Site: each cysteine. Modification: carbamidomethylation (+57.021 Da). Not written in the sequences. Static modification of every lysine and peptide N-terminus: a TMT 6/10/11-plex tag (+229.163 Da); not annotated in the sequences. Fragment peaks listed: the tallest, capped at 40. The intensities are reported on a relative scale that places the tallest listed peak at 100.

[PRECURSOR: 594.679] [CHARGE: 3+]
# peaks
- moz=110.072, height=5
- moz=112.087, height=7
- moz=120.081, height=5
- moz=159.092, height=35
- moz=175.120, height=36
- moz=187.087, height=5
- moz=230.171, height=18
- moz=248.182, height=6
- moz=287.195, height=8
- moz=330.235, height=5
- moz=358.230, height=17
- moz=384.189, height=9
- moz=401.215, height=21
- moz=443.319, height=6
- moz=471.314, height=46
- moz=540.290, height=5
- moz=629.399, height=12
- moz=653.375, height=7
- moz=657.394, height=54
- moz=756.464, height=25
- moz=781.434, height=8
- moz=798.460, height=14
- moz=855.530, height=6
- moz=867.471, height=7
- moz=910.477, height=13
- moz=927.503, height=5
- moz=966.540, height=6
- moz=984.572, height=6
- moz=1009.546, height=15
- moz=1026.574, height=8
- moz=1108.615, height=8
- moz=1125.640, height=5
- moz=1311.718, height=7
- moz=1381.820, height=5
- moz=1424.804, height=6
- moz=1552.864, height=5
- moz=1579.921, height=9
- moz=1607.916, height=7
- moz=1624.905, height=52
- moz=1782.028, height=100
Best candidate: GALWVVEQLRPER, near certain
Modifications: only the fixed ones
Formula: C78[13C]4H133N22[15N]O21
Monoisotopic mass: 1781.0151 Da
Bonds covered: 9 of 12
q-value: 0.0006
Taxon: Homo sapiens
Residues the ladder does not order: Q8-R10, P11-E12
Peak assignments:
175.120  y1
401.215  y3
798.460  y6
927.503  y7
1026.574  y8
1125.640  y9
1311.718  y10
1424.804  y11
287.195  b1
358.230  b2
471.314  b3
657.394  b4
756.464  b5
855.530  b6
984.572  b7
1381.820  b10
1607.916  b12
384.189  y3-NH3
540.290  y4-NH3
653.375  y5-NH3
781.434  y6-NH3
910.477  y7-NH3
1009.546  y8-NH3
1108.615  y9-NH3
330.235  a2
443.319  a3
629.399  a4
1579.921  a12
1782.028  p
112.087  imm(R-NH3)
159.092  imm(W)
230.171  whole tag

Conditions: The biological material was derived from Homo sapiens. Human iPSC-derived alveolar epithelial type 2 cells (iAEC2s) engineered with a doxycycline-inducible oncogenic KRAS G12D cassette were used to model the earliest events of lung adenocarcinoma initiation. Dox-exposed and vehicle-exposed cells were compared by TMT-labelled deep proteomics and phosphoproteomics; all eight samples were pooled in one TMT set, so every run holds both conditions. Conditions of this sample: strain: iPSC line with NKX2-1 GFP and SFTPC tdTomato reporters; material: iPSC-derived alveolar epithelial type 2 cells; genotype: doxycycline-inducible KRAS G12D in AAVS1; extract: whole proteome; tmt mix: doxycycline vs vehicle. The peptides result from digestion with trypsin. Data acquired on Q Exactive HF-X. Fragments with a clear isotope pattern were recalculated as singly charged ions.